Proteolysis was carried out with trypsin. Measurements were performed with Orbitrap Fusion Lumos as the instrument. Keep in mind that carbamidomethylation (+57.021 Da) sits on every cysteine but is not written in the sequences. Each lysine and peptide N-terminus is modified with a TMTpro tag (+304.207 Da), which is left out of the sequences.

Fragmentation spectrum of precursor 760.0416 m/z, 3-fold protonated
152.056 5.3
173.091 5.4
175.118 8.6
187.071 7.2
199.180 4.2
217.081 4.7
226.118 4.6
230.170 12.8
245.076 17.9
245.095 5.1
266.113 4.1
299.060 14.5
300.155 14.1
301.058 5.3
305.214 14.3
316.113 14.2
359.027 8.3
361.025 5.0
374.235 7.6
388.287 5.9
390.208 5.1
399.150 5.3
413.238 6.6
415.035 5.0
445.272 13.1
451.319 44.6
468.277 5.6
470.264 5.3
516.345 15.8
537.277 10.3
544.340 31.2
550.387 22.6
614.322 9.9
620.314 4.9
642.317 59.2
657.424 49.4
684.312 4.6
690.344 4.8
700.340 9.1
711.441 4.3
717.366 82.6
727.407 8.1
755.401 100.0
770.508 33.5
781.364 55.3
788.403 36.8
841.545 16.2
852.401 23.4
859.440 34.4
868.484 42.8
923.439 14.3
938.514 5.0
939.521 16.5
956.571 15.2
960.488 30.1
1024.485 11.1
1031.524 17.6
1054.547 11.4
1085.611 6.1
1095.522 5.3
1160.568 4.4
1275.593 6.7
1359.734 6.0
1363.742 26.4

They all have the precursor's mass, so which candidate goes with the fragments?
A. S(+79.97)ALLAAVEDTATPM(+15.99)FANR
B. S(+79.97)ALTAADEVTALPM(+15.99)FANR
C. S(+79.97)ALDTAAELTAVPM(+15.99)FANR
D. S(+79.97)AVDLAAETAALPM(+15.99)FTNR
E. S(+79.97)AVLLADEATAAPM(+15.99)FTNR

E
In terms of matched b and y ions, the counts are 5 for A, 2 for B, 1 for C, 6 for D and 14 for E.

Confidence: secure, 99%
Peak labels:
- int AT, 173.091
- y1, 175.118
- int AD, 187.071
- int DE-28, 217.081
- int DE, 245.076
- int PM(+15.99), 245.095
- int LAD, 300.155
- tag ion, 305.214
- int ADE, 316.113
- y3, 390.208
- int LLAD, 413.238
- b2-98, 445.272
- y4, 537.277
- b3-98, 544.340
- a3, 614.322
- y5-64, 620.314
- b3, 642.317
- b4-98, 657.424
- y5, 684.312
- y6-64, 717.366
- a4, 727.407
- b4, 755.401
- b5-98, 770.508
- y6, 781.364
- y7-64, 788.403
- b6-98, 841.545
- y7, 852.401
- y8-64, 859.440
- b5, 868.484
- y8, 923.439
- b6, 939.521
- b7-98, 956.571
- y9-64, 960.488
- y9, 1024.485
- y10-64, 1031.524
- b7, 1054.547
- b8-98, 1085.611
- y10, 1095.522
- y11-64, 1160.568
- y12-64, 1275.593